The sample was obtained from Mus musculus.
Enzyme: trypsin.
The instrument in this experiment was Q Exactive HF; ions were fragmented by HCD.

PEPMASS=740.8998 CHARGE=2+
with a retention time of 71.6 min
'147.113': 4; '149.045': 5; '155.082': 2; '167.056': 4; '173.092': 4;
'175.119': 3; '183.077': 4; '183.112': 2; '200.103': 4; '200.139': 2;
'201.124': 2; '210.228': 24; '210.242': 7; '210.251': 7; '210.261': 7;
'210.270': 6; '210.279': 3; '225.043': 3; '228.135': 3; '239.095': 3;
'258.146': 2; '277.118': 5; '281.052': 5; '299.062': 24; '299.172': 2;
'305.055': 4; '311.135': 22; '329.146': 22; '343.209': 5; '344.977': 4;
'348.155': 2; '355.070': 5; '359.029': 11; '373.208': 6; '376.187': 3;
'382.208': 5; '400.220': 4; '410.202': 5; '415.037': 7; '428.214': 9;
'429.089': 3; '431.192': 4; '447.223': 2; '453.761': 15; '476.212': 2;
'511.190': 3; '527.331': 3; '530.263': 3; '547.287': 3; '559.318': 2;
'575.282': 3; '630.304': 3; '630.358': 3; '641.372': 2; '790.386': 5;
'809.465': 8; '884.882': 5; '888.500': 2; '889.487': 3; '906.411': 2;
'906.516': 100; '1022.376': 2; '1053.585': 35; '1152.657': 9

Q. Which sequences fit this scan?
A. EAQVFPPANALPAR (confident, 99%)

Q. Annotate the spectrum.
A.
- y1 +R, 175.119
- y3 +PA, 343.209
- y5 +AL, 527.331
- y6 +N, 641.372
- y8 +PA, 809.465
- y9 +P, 906.516
- y9^2+, 453.761
- y10 +F, 1053.585
- y11 +V, 1152.657
- b3 +EAQ, 329.146
- b4 +V, 428.214
- b5 +F, 575.282
- y9-NH3, 889.487
- b2-H2O, 183.077
- b3-H2O, 311.135
- b4-H2O, 410.202
- a2, 173.092
- a4, 400.220
- a5, 547.287
- internal AQ, 200.103
- internal QV-CO, 200.139
- internal QV, 228.135
- internal AQV, 299.172

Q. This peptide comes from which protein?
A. Phosphoinositide-3-kinase-interacting protein 1 (Pik3ip1, Q7TMJ8), residues 128 to 141.

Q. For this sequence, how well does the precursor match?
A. We calculate m/z 740.8990, so the error is +1.1 ppm.

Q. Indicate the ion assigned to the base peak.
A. The ion y9 gives the peak at m/z 906.516; it corresponds to the last 9 residues (PPANALPAR), charge 1+.